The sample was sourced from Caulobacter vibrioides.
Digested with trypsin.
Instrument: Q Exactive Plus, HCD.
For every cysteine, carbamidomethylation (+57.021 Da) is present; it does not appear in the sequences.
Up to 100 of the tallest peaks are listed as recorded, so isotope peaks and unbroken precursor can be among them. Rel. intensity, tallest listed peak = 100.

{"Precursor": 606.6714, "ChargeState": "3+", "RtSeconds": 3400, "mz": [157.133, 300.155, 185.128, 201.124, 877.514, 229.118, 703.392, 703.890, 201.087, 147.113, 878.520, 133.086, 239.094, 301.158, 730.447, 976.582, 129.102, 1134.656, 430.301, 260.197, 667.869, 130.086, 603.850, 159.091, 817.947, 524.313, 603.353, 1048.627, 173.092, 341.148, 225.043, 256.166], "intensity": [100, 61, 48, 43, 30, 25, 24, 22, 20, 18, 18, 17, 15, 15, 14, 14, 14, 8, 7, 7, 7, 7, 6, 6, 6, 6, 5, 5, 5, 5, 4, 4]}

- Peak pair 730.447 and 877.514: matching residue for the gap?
  The match is phenylalanine (F): gap 147.067, residue mass 147.068.

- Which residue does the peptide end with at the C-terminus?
  K = lysine.

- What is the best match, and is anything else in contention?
  ALDIAEASAVFGKDVALK (prob. 99%)

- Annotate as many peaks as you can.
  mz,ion
147.113,y1
260.197,y2
430.301,y4
730.447,y7
877.514,y8
976.582,y9
524.313,y10^2
1134.656,y11
603.353,y12^2
667.869,y13^2
703.392,y14^2
185.128,b2
300.155,b3
129.102,y1-H2O
130.086,y1-NH3
157.133,a2
173.092,int. AE-CO
201.087,int. AE
201.124,int. LD-CO
229.118,int. LD
301.158,b3 13C
603.850,y12^2 13C
703.890,y14^2 13C
878.520,y8 13C

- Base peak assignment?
  m/z 157.133 is a2: the first 2 residues (AL), charge 1+, minus CO.